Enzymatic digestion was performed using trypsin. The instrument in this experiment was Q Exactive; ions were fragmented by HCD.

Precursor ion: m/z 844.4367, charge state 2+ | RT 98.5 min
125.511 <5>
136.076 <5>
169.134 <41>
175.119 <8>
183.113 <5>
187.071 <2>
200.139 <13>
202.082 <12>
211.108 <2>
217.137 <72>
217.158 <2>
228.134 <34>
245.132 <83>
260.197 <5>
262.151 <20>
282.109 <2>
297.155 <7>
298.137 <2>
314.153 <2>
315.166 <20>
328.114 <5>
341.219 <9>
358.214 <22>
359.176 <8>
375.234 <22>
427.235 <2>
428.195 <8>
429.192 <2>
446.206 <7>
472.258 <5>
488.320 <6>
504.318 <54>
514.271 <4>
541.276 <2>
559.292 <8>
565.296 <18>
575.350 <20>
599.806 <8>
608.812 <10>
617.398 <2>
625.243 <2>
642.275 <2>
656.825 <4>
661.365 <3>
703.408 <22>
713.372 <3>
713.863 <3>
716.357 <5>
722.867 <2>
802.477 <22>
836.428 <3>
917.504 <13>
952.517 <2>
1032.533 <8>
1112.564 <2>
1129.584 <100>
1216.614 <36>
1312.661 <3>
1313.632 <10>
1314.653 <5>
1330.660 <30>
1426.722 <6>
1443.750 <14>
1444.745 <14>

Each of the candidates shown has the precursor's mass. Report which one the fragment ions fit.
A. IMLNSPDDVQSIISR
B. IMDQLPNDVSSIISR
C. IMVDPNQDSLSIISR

Answer: A
b and y ions with a match: 21 for A, 9 for B and 9 for C.

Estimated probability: 0.99
Peak labels: 175.12 y1 +R, 262.15 y2 +S, 375.23 y3 +I, 488.32 y4 +I, 575.35 y5 +S, 703.41 y6 +Q, 802.48 y7 +V, 917.50 y8 +D, 1032.53 y9 +D, 1129.58 y10 +P, 565.30 y10^2, 1216.61 y11 +S, 608.81 y11^2, 1330.66 y12 +N, 1443.75 y13 +L, 245.13 b2 +IM, 358.21 b3 +L, 472.26 b4 +N, 559.29 b5 +S, 1313.63 b12, 1426.72 b13 +I, 1112.56 y10-NH3, 599.81 y11-H2O^2, 656.83 y12-H2O^2, 713.37 y13-H2O^2, 713.86 y13-NH3^2, 541.28 b5-H2O, 217.14 a2, 200.14 internal LN-CO, 202.08 internal NS, 228.13 internal LN, 297.16 internal LNS-H2O, 315.17 internal LNS, 328.11 internal PDD, 359.18 internal MLN, 446.21 internal MLNS, 642.28 internal PDDVQS, 1444.75 y13 iso1